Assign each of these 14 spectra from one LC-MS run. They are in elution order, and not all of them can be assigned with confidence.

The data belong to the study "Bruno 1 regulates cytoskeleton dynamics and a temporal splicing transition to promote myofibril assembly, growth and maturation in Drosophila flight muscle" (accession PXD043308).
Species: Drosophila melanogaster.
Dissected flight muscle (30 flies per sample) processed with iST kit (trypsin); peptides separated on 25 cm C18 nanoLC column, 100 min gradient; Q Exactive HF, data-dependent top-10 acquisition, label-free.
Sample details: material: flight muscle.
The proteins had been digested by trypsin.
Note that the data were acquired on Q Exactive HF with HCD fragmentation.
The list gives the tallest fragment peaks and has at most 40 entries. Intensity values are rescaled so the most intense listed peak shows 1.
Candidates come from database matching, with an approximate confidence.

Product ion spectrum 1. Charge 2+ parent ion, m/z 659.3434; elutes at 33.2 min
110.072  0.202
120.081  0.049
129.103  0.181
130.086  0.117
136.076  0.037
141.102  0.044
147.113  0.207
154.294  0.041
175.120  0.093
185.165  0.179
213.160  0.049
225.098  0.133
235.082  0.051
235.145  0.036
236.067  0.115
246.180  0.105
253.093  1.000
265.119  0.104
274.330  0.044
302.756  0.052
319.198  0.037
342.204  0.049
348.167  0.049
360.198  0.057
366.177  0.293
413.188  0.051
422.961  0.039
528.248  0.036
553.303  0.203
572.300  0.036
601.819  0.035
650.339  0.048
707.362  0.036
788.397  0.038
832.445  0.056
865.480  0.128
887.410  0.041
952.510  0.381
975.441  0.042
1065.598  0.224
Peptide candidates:
1) DHISGK[Carbamidomethyl]EFTVK | weak
2) DHISGKE[Carbamidomethyl]FTVK | very weak
The site of the modification is ambiguous.
Measured neutral mass: 1316.672 Da
Labelled peaks, taking the likeliest candidate: H immonium at 110.072, F immonium at 120.081, y1-H2O at 129.103, y1-NH3 at 130.086, y1 at 147.113, a2 at 225.098, b2-H2O at 235.082, y2 at 246.180, b2 at 253.093, b3-H2O at 348.167, b3 at 366.177, b9-NH3^2 at 528.248, precursor-H2O^2 at 650.339, y7 at 865.480, y8 at 952.510, y9 at 1065.598

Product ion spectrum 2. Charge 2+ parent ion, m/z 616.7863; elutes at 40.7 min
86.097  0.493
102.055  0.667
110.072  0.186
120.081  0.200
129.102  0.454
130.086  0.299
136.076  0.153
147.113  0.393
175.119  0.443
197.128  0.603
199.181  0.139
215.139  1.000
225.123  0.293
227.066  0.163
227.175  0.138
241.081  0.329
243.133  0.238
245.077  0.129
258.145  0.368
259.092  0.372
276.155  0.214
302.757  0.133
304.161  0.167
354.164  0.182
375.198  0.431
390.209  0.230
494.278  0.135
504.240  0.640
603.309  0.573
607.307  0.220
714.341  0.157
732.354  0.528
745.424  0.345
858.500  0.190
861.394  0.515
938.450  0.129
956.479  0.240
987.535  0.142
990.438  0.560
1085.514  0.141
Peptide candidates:
1) ELEEEVEAER | very strong
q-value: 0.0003 | Measured neutral mass: 1231.558 Da | Cleavage: one end was not made by the enzyme
Labelled peaks: L/I immonium at 86.097, a1 at 102.055, y1 at 175.119, a2 at 215.139, b2-H2O at 225.123, internal EE-H2O at 241.081, b2 at 243.133, internal EE at 259.092, y2 at 304.161, b3-H2O at 354.164, y3 at 375.198, y4 at 504.240, y5 at 603.309, y6-H2O at 714.341, y6 at 732.354, y7 at 861.394, y8 at 990.438, y9-H2O at 1085.514

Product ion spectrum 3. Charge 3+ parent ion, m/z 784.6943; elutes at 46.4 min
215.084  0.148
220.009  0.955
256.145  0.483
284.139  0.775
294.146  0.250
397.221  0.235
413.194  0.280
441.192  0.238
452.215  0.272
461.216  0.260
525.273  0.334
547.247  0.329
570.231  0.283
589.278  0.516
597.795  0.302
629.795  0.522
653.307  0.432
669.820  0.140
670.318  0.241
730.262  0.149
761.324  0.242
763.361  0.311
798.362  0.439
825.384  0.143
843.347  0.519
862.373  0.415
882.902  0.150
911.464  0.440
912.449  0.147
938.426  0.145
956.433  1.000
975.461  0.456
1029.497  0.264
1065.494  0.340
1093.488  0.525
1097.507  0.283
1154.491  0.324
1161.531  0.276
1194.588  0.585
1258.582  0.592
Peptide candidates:
1) MTAHEC[Carbamidomethyl]LLHPWLTGDHSAM[Oxidation]K isolated at M+1 | very strong
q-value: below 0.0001 | Organism: Drosophila melanogaster | Measured neutral mass: 2351.061 Da (M+1 peak)
Labelled peaks: b2-H2O at 215.084, internal PW-CO at 256.145, internal PW at 284.139, y2 at 294.146, internal PWL at 397.221, a4 at 413.194, b4 at 441.192, y4 at 452.215, y5-CH4SO at 525.273, b9^2 at 547.247, b5 at 570.231, y5 at 589.278, y11-CH4SO^2 at 597.795, y11^2 at 629.795, internal PWLTGD at 670.318, b6 at 730.262, y7 at 761.324, b7 at 843.347, y8 at 862.373, y15-NH3^2 at 882.902, b8-H2O at 938.426, b8 at 956.433, y9 at 975.461, a9 at 1065.494, b9 at 1093.488, y10 at 1161.531, y11-CH4SO at 1194.588, y11 at 1258.582

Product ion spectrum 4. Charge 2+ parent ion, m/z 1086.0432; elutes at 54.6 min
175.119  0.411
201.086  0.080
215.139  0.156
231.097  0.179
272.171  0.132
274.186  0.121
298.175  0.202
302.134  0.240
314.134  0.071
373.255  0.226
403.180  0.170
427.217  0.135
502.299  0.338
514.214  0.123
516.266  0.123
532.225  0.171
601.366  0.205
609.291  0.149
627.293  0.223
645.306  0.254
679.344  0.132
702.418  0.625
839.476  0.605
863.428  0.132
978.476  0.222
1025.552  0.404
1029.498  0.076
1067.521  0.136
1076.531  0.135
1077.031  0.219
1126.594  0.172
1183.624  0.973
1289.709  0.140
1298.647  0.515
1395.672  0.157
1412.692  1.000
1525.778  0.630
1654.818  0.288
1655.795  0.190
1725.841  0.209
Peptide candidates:
1) ITTEAELNDGTWHTVEVVR isolated at M+1 | very strong
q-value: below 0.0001 | Measured neutral mass: 2170.072 Da (M+1 peak)
Labelled peaks: y1 at 175.119, internal EA at 201.086, b2 at 215.139, internal TE at 231.097, y2 at 274.186, b3-H2O at 298.175, internal TEA at 302.134, y3 at 373.255, internal TTEA at 403.180, b4-H2O at 427.217, y4 at 502.299, b5 at 516.266, y5 at 601.366, b6-H2O at 627.293, b6 at 645.306, y6 at 702.418, y7 at 839.476, y15^2 at 863.428, y17^2 at 978.476, y8 at 1025.552, precursor-H2O^2 at 1076.531, precursor-NH3^2 at 1077.031, y9 at 1126.594, y10 at 1183.624, y11 at 1298.647, y12-NH3 at 1395.672, y12 at 1412.692, y13 at 1525.778, y14 at 1654.818, y15 at 1725.841

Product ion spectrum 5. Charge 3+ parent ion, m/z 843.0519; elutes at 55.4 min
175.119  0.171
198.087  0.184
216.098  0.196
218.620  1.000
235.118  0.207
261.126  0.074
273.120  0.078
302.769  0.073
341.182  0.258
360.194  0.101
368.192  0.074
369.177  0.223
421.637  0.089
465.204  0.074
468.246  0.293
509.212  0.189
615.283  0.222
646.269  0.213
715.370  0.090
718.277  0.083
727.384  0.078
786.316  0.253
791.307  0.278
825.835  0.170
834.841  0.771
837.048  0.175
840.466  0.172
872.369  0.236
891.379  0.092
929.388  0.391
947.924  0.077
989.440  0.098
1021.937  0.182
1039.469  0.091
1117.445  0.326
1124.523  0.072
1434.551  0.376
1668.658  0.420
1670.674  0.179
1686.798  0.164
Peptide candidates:
1) QSGLVM[Oxidation]LLPHGMEGMGPEHSSC[Carbamidomethyl]R isolated at M+1 | very strong
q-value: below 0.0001 | Organism: Drosophila melanogaster | Measured neutral mass: 2526.134 Da (M+1 peak)
Labelled peaks: y1 at 175.119, b2-H2O at 198.087, b2 at 216.098, internal PH at 235.118, internal M[Oxidation]L at 261.126, b3 at 273.120, internal LVM[Oxidation] at 360.194, b4-H2O at 368.192, b4-NH3 at 369.177, y8^2 at 465.204, b5-NH3 at 468.246, y4 at 509.212, b6-NH3 at 615.283, y5 at 646.269, b7-H2O at 727.384, y14^2 at 786.316, y15-H2O^2 at 825.835, y15^2 at 834.841, precursor-NH3^3 at 837.048, b8-H2O at 840.466, y7 at 872.369, y16^2 at 891.379, y8 at 929.388, y17^2 at 947.924, y10 at 1117.445, y13 at 1434.551, y15 at 1668.658

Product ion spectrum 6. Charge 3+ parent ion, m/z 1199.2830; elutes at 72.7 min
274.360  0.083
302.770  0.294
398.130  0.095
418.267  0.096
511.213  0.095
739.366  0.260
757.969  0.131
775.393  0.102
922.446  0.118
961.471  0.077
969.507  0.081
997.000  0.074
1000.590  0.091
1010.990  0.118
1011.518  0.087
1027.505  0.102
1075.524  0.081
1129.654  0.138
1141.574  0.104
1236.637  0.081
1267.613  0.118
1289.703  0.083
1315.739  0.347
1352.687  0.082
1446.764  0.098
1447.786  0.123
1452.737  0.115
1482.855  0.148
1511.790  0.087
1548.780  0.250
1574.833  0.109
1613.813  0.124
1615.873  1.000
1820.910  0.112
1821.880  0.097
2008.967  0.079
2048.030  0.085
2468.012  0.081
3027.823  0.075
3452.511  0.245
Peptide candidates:
1) GPIDTDK[Carboxymethyl]TAAIHAEAPEFVQMSVEQEILVTGIK | very weak
Measured neutral mass: 3594.827 Da
Labelled peaks: y4 at 418.267, b15^2 at 775.393, y9 at 1000.590, b20^2 at 1075.524, y10 at 1129.654, b11 at 1141.574, y12 at 1315.739, y13 at 1446.764, y14 at 1574.833

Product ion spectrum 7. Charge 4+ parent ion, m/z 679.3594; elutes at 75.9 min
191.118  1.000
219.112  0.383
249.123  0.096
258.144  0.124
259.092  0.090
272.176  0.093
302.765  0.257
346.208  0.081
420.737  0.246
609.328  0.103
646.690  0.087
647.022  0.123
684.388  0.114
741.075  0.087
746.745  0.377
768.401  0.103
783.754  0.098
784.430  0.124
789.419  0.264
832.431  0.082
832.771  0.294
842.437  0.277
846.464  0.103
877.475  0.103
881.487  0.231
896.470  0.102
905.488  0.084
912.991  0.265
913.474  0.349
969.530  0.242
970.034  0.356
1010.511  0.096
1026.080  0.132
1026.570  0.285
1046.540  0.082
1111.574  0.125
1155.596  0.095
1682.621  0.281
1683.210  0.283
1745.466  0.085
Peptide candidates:
1) AFEEWLLAETMRLERLEHLAQK isolated at M+1 | strong
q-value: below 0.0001 | Organism: Drosophila melanogaster | Measured neutral mass: 2713.408 Da (M+1 peak)
Labelled peaks: a2 at 191.118, b2 at 219.112, y2-NH3 at 258.144, y3 at 346.208, y16^3 at 646.690, y16^3 M+1 at 647.022, y17^3 at 684.388, y19^3 at 789.419, y20^3 at 832.431, y20^3 M+1 at 832.771, y14^2 at 877.475, y15^2 at 912.991, y16^2 at 969.530, y16^2 M+1 at 970.034, y17^2 at 1026.080

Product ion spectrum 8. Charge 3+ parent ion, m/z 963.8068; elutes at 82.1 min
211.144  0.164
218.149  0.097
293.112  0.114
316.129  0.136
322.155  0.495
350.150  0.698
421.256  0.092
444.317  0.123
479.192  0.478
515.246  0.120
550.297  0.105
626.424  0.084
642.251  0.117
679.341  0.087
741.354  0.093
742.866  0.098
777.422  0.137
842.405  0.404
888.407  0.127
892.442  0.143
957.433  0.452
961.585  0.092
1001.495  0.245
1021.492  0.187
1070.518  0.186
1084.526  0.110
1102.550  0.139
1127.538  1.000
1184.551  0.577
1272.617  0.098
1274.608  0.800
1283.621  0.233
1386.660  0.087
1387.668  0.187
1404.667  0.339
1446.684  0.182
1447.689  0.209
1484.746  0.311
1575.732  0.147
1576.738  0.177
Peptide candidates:
1) MVFHPEFLTSTNPLFGIDYEEFVR isolated at M+1 | very strong
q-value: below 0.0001 | Organism: Drosophila melanogaster | Measured neutral mass: 2888.399 Da (M+1 peak)
Labelled peaks: internal PL at 211.144, internal YE at 293.112, y3 at 421.256, b4 at 515.246, y4 at 550.297, y5 at 679.341, y12^2 at 742.866, y6 at 842.405, b7 at 888.407, y7 at 957.433, b8 at 1001.495, y8 at 1070.518, b9-H2O at 1084.526, b9 at 1102.550, y9 at 1127.538, b11-H2O at 1272.617, y10 at 1274.608, b12-H2O at 1386.660, b12-H2O M+1 at 1387.668, b12 at 1404.667, y12 at 1484.746

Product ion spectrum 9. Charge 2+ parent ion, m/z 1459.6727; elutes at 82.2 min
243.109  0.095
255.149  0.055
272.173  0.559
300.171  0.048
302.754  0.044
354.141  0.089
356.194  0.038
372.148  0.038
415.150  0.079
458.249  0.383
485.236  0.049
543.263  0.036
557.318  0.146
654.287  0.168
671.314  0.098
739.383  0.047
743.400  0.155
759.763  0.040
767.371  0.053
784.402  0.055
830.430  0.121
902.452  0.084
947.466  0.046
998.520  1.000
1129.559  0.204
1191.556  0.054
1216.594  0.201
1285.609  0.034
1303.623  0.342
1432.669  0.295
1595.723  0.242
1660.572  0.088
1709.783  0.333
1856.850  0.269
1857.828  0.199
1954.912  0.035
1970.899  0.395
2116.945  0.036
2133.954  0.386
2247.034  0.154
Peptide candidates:
1) WLENQLYNFNYESSMPASWVWPR isolated at M+1 | very strong
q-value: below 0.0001 | Organism: Drosophila melanogaster | Measured neutral mass: 2917.331 Da (M+1 peak)
Labelled peaks: internal NQ at 243.109, y2-NH3 at 255.149, y2 at 272.173, b2 at 300.171, internal NQL at 356.194, y3 at 458.249, internal LENQ at 485.236, b4 at 543.263, y4 at 557.318, b5-NH3 at 654.287, b5 at 671.314, y5 at 743.400, b6-NH3 at 767.371, b6 at 784.402, y6 at 830.430, b7 at 947.466, y8 at 998.520, y9 at 1129.559, b9-NH3 at 1191.556, y10 at 1216.594, y11-H2O at 1285.609, y11 at 1303.623, y12 at 1432.669, y13 at 1595.723, y14 at 1709.783, y15 at 1856.850, y16 at 1970.899, y17-NH3 at 2116.945, y17 at 2133.954, y18 at 2247.034

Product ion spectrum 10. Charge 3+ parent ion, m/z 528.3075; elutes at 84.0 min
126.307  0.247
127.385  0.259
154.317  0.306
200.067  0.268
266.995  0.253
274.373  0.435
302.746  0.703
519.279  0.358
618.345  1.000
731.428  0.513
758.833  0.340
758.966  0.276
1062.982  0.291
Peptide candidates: unidentified
Measured neutral mass: 1581.901 Da

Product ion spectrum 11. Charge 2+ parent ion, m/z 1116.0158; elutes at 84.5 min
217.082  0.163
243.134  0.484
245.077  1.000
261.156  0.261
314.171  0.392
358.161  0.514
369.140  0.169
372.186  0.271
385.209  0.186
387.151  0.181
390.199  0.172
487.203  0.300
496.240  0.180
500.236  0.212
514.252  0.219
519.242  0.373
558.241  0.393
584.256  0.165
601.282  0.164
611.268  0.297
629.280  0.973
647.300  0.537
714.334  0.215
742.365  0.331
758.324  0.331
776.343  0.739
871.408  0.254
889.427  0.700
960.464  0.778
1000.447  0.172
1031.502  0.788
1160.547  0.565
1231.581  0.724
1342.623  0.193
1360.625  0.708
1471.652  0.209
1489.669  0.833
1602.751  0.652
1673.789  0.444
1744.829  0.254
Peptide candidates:
1) DELQ[Deamidated]AALEEAEAALEQEENK | very strong
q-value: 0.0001 | Measured neutral mass: 2230.017 Da
Labelled peaks: a2 at 217.082, internal EL at 243.134, b2 at 245.077, y2 at 261.156, internal LQ[Deamidated]A at 314.171, b3 at 358.161, internal EQE-H2O at 369.140, y3-H2O at 372.186, internal LQ[Deamidated]AA at 385.209, internal EQE at 387.151, y3 at 390.199, b4 at 487.203, internal LEQE at 500.236, y4 at 519.242, b5 at 558.241, a6 at 601.282, b6-H2O at 611.268, b6 at 629.280, y5 at 647.300, b7 at 742.365, y6 at 776.343, b8 at 871.408, y7 at 889.427, y8 at 960.464, b9 at 1000.447, y9 at 1031.502, y10 at 1160.547, y11 at 1231.581, y12 at 1360.625, y13-H2O at 1471.652, y13 at 1489.669, y14 at 1602.751, y15 at 1673.789, y16 at 1744.829

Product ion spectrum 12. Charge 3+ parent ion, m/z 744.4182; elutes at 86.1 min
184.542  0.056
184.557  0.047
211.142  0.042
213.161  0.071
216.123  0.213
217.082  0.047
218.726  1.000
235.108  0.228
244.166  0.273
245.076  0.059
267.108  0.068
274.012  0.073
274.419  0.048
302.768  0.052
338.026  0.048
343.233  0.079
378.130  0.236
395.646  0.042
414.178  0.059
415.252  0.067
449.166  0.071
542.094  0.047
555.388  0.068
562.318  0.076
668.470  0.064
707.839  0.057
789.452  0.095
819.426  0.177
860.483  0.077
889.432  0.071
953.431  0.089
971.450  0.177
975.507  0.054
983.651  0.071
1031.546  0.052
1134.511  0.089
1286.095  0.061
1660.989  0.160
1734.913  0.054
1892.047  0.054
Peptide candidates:
1) EHFILDSEYLTTLLVIVPK isolated at M+1 | very strong
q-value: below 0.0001 | Organism: Drosophila melanogaster | Measured neutral mass: 2230.233 Da (M+1 peak)
Labelled peaks: y2 at 244.166, b2 at 267.108, y3 at 343.233, b3 at 414.178, y5 at 555.388, y6 at 668.470, b8-H2O at 953.431, b8 at 971.450, y9 at 983.651, b9 at 1134.511

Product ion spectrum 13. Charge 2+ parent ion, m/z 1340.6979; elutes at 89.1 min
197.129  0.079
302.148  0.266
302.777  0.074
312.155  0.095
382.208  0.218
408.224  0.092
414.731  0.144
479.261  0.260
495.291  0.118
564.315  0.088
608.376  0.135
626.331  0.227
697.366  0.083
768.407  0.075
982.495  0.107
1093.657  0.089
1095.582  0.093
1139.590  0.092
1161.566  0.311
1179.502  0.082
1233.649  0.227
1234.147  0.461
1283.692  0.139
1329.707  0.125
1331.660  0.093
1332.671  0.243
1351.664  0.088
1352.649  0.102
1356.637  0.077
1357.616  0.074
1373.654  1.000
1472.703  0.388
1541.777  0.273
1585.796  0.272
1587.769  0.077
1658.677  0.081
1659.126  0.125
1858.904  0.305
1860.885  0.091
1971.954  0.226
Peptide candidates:
1) DVPVGQLLC[Carbamidomethyl]IIVPDQGSVAAFANFK with a sodium ion in place of a proton (+21.982 Da) (unlocalised) | strong
Organism: Drosophila melanogaster | Measured neutral mass: 2679.381 Da
Labelled peaks: internal VP at 197.129, b3 at 312.155, internal PVGQ at 382.208, y3 at 408.224, y4 at 479.261, internal PVGQL at 495.291, internal PVGQLL at 608.376, y5 at 626.331, y6 at 697.366, y7 at 768.407, b9 at 982.495, b10 at 1095.582, y11 at 1139.590, y23^2 at 1233.649, y23^2 M+1 at 1234.147, y13-NH3 at 1356.637, y13 at 1373.654, y14 at 1472.703, b14 at 1541.777, y15 at 1585.796, y17 at 1858.904

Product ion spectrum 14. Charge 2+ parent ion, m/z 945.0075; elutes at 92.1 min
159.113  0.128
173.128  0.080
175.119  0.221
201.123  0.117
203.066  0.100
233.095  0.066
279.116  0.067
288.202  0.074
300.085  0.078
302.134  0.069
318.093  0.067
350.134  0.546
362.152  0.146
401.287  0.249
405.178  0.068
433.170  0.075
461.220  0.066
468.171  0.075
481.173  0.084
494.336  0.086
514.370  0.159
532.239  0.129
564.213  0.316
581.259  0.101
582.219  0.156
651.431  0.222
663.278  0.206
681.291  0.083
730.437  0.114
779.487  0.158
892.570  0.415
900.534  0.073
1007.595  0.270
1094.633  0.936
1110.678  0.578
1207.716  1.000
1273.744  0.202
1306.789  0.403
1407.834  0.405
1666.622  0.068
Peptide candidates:
1) SDFMTVLSDLQHILIR isolated at M+1 | very strong
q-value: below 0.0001 | Organism: Drosophila melanogaster | Measured neutral mass: 1888.000 Da (M+1 peak)
Labelled peaks: internal TV-CO at 173.128, y1 at 175.119, internal TV at 201.123, b2 at 203.066, internal MT at 233.095, internal FM at 279.116, y2 at 288.202, b3 at 350.134, y3 at 401.287, b4 at 481.173, y4 at 514.370, b5-H2O at 564.213, b5 at 582.219, y5 at 651.431, b6-H2O at 663.278, b6 at 681.291, y6 at 779.487, y7 at 892.570, y8 at 1007.595, y9 at 1094.633, y10 at 1207.716, y11 at 1306.789, y12 at 1407.834